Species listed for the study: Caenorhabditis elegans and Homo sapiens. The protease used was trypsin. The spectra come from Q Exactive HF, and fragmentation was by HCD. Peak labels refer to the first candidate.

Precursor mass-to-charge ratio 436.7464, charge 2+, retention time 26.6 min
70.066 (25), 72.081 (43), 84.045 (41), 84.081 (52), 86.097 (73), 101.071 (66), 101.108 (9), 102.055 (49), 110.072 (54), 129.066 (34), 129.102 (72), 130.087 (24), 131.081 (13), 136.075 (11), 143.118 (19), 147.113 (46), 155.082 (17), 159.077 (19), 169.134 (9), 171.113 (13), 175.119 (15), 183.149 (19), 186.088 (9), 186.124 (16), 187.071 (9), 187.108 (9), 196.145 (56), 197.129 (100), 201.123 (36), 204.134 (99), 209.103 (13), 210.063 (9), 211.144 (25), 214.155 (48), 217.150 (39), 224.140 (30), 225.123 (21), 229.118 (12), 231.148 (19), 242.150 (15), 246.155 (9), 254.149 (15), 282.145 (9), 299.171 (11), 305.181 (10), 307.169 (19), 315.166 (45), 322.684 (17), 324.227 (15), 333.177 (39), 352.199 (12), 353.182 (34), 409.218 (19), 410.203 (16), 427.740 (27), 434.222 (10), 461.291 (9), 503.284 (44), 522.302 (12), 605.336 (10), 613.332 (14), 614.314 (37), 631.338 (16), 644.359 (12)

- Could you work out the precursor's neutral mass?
  By the relation M = (m/z − 1.00728) × 2, M is 871.478 Da.

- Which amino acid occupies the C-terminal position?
  Lysine (K).

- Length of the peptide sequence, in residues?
  Residue count: 8.

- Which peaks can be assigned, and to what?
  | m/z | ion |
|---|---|
| 147.113 | y1 +K |
| 204.134 | y2 +G |
| 333.177 | y3 +E |
| 503.284 | y5 +GI |
| 631.338 | y6 +Q |
| 242.150 | b2 +QI |
| 129.102 | y1-H2O |
| 130.087 | y1-NH3 |
| 186.124 | y2-H2O |
| 187.108 | y2-NH3 |
| 315.166 | y3-H2O |
| 613.332 | y6-H2O |
| 614.314 | y6-NH3 |
| 307.169 | y6-H2O++ |
| 224.140 | b2-H2O |
| 225.123 | b2-NH3 |
| 352.199 | b3-H2O |
| 353.182 | b3-NH3 |
| 409.218 | b4-H2O |
| 410.203 | b4-NH3 |
| 522.302 | b5-H2O |
| 101.071 | a1 |
| 214.155 | a2 |
| 427.740 | parent-H2O++ |
| 143.118 | GI-CO internal |
| 159.077 | EG-CO internal |
| 171.113 | GI internal |
| 186.088 | QG internal |
| 187.071 | EG internal |
| 299.171 | IQG internal |
| 84.045 | E-H2O immonium |
| 84.081 | K-NH3 immonium |
| 86.097 | L/I immonium |
| 101.108 | K immonium |
| 102.055 | E immonium |

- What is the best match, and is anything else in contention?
  QIQGIEGK
Chance of being right: 99%

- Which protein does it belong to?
  Ribosome-binding protein 1 (tcc-1, Q9GRZ9, Caenorhabditis elegans), residues 249 to 256.

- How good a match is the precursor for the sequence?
  Error +2.2 ppm vs. calculated m/z 436.7454.

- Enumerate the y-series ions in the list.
  y1, y2, y3, y5 and y6.

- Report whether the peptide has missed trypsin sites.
  No missed cleavages.